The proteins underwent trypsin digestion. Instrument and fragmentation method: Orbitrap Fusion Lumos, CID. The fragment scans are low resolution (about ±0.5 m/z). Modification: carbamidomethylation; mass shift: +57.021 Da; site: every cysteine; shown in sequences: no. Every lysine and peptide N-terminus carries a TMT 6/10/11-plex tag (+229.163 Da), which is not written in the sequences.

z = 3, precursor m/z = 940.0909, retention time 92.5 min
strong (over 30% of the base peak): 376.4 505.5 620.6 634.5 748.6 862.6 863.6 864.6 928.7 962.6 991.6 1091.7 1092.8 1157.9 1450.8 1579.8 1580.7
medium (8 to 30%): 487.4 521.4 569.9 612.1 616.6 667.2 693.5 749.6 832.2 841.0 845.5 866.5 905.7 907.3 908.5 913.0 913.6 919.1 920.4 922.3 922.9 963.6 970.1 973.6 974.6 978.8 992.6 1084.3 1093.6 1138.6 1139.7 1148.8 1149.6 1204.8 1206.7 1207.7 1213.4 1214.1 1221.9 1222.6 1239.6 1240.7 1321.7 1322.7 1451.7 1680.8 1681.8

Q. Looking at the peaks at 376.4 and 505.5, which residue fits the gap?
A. The step is 129.1; glutamate (E) has residue mass 129.0 and matches it.

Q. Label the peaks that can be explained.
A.
b18^2: 1157.9
b6: 863.6
b7: 962.6
y5: 862.6
b12: 1579.8
y2: 505.5
b8: 1091.7
y6: 991.6
y1: 376.4
y3: 634.5
y4: 748.6
b11: 1450.8
b8+i: 1092.8
b12+i: 1580.7
y8^2: 620.6
b9: 1206.7
b7+i: 963.6
b14-H2O^2: 905.7
b10: 1321.7
b19-H2O^2 or y19^2: 1213.4
b13-H2O^2: 832.2
b13: 1680.8
y8: 1239.6
y7: 1138.6
y14^2: 978.8
y6+i: 992.6
b11+i: 1451.7
b6-H2O or y5-NH3: 845.5
b4: 693.5
y6-NH3: 974.6
b13^2: 841.0
b13+i: 1681.8
b10+i: 1322.7
y6-H2O: 973.6
y7+i: 1139.7
y2-H2O: 487.4
y7^2: 569.9
b9+i: 1207.7
y19-H2O^2: 1204.8
y8+i: 1240.7
b2: 521.4

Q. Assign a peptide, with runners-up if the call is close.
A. YQGDGIVEDDEETM[Oxidation]ENNEEK
Reliability: 0.99
Runners-up: none in contention